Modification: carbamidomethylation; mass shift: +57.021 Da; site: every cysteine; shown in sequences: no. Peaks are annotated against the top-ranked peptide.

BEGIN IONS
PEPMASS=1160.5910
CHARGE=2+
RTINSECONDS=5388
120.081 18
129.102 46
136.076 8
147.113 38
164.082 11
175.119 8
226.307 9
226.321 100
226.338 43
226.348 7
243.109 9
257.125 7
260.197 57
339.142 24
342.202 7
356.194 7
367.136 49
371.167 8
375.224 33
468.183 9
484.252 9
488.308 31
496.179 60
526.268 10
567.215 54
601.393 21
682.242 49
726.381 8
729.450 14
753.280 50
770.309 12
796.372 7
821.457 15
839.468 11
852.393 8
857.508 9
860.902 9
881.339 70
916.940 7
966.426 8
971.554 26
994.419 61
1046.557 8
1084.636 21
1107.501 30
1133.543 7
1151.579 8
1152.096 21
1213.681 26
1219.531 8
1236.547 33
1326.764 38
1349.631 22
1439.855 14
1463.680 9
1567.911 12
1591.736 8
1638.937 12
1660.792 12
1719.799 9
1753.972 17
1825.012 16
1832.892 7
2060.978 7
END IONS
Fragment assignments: 147.11 = y1 +K, 260.20 = y2 +L, 375.22 = y3 +D, 488.31 = y4 +L, 601.39 = y5 +L, 729.45 = y6 +Q, 857.51 = y7 +Q, 971.55 = y8 +N, 1084.64 = y9 +L, 1213.68 = y10 +E, 1326.76 = y11 +L, 1439.86 = y12 +I, 1567.91 = y13 +Q, 1638.94 = y14 +A, 1753.97 = y15 +D, 1825.01 = y16 +A, 367.14 = b4, 496.18 = b5 +E, 567.22 = b6 +A, 682.24 = b7 +D, 753.28 = b8 +A, 881.34 = b9 +Q, 994.42 = b10 +I, 1107.50 = b11 +L, 1236.55 = b12 +E, 1349.63 = b13 +L, 1463.68 = b14 +N, 1591.74 = b15 +Q, 796.37 = b15++, 1719.80 = b16 +Q, 1832.89 = b17 +L, 916.94 = b17++, 2060.98 = b19 +LD, 129.10 = y1-H2O, 1219.53 = b12-NH3, 339.14 = a4, 468.18 = a5, 966.43 = a10, 1151.58 = prec-H2O++, 243.11 = NQ internal, 257.13 = QQ internal, 342.20 = LLD internal, 356.19 = LNQ internal, 371.17 = NQQ internal, 484.25 = LNQQ internal
Best match: N(+0.98)GGHEADAQILELNQQLLDLK (prob. 0.85)
Elemental formula: C99H162N28O36
Share of listed intensity explained: 77%
Bonds covered: 17 of 20
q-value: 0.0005
Source protein: Microtubule-associated protein RP/EB family member 3 (Mapre3, Q5XIT1)
Residues: 193-213
Protein's organism: Rattus norvegicus

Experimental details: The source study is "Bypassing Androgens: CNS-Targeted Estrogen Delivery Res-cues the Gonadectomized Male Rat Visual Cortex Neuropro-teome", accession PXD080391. Species: Rattus norvegicus. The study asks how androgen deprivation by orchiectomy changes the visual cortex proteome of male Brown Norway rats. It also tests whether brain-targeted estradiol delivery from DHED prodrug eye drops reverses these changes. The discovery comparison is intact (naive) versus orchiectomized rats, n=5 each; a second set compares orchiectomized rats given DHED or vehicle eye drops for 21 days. Conditions of this sample: strain: Brown Norway; material: visual cortex; treatment: orchiectomy. Digestion was done with trypsin. Measured on Orbitrap Exploris 480.